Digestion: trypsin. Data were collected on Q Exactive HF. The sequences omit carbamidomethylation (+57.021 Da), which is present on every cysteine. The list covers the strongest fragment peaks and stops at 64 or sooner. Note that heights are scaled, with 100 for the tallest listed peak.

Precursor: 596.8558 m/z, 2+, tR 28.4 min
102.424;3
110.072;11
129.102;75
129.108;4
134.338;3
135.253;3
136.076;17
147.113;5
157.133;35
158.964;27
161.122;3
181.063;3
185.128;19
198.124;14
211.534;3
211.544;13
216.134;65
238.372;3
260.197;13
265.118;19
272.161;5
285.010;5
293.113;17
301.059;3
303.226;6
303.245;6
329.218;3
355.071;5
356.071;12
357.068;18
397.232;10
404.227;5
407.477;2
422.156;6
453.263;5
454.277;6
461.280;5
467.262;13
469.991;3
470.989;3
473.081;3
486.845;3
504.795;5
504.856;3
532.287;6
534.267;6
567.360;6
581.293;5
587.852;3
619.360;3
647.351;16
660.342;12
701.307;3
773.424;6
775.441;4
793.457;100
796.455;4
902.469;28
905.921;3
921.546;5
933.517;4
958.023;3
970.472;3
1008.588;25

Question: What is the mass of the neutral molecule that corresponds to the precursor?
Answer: The m/z less the proton mass (1.00728), all multiplied by 2, is 1191.697 Da.

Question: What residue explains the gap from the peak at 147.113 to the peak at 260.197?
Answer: The gap is 113.084, which matches leucine or isoleucine (L/I), residue mass 113.084.

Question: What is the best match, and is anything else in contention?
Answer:
1. ALSKPELGHLK, confident

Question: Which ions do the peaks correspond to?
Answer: y1 at 147.113, y2 at 260.197, y4 at 454.277, y5 at 567.360, y7 at 793.457, y7++ at 397.232, y8 at 921.546, y8++ at 461.280, y9 at 1008.588, y9++ at 504.795, b2 at 185.128, b3 at 272.161, b8 at 796.455, b9 at 933.517, b9++ at 467.262, y1-H2O at 129.102, y7-H2O at 775.441, a2 at 157.133, parent-H2O++ at 587.852, int LSK at 329.218, int PELGH at 534.267, int PELGHL at 647.351, immonium H at 110.072
Likely also present: YEELQQTAGR (2+, m/z 597.79): b2 at 293.113, y4 at 404.227, b3 at 422.156, y5 at 532.287, y6 at 660.342, y7 at 773.424, y8 at 902.469